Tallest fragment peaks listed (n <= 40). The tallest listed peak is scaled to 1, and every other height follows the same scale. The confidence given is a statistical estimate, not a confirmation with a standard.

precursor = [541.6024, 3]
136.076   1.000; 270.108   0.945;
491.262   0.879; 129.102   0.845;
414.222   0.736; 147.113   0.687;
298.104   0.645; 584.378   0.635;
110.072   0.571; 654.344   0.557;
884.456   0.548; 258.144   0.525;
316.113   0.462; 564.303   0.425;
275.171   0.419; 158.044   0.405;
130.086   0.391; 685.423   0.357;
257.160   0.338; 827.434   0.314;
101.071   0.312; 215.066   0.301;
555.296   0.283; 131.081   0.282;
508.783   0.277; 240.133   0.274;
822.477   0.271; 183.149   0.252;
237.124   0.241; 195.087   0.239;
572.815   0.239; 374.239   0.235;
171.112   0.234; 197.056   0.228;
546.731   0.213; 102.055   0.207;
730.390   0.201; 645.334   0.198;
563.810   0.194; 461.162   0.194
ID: [Formyl]-EGTYQGHHTPIVQK, probability 90%
Monoisotopic mass: 1621.7849 Da; Mass error: +0.3 ppm; Bonds covered: 11 of 13; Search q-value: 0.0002; Measured neutral mass: 1621.785 Da; Residues whose order the peaks leave open: G6-H7, P10-I11
Explained peaks: 101.071 imm Q, 102.055 imm E, 110.072 imm H, 129.102 y1-H2O, 130.086 y1-NH3, 136.076 imm Y, 147.113 y1, 158.044 b1, 195.087 GH internal, 197.056 b2-H2O, 215.066 b2, 257.160 y2-H2O, 258.144 y2-NH3, 275.171 y2, 298.104 b3-H2O, 316.113 b3, 374.239 y3, 461.162 b4-H2O, 508.783 y9^2, 563.810 y10-H2O^2, 564.303 y10-NH3^2, 572.815 y10^2, 584.378 y5, 645.334 y11-H2O^2, 654.344 y11^2, 685.423 y6, 822.477 y7

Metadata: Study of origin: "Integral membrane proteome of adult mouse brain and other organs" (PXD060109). The analysed material came from Mus musculus. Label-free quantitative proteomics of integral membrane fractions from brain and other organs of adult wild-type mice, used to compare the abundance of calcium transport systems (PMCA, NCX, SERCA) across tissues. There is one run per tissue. Recorded for this sample: genotype: wild type; material: spleen; extract: integral membrane fraction (carbonate-extracted); time: adult. Digestion protease: trypsin.